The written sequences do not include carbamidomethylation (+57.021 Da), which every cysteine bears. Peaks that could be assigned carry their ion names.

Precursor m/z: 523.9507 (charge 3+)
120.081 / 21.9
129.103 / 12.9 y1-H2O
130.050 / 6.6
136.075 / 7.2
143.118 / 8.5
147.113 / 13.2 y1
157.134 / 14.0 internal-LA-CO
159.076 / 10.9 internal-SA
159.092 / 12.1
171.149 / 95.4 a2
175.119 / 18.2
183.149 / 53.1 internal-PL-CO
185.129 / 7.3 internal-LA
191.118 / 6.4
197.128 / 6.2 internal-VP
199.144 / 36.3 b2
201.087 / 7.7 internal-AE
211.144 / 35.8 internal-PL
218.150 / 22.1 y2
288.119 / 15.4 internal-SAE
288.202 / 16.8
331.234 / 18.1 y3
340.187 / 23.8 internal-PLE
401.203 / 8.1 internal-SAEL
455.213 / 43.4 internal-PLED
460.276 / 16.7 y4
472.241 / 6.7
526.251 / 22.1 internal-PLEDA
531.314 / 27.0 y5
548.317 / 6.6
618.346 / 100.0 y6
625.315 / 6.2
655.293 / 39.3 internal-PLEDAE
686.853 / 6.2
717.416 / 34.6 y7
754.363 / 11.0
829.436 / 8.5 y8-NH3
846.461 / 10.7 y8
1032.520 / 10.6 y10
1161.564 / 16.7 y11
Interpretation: VVPLEDAEVSAELAK (confidence 0.99)
PTMs: none
Chemical formula: C69H116N16O25
Theoretical neutral mass: 1568.8298 Da
Mass error: +0.3 ppm
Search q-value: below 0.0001
Source protein: Dihydrolipoyl dehydrogenase (lpd, Q0RJR2)
Protein positions: 192-206
Taxon: Frankia alni
Order taken from the database: P3-L4, D6-A7

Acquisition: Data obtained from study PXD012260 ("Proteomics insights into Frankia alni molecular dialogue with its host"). Taxonomy: Frankia alni ACN14a. Experimental condition: strain: ACN14a. Proteolysis was carried out with trypsin. The data come from Q Exactive.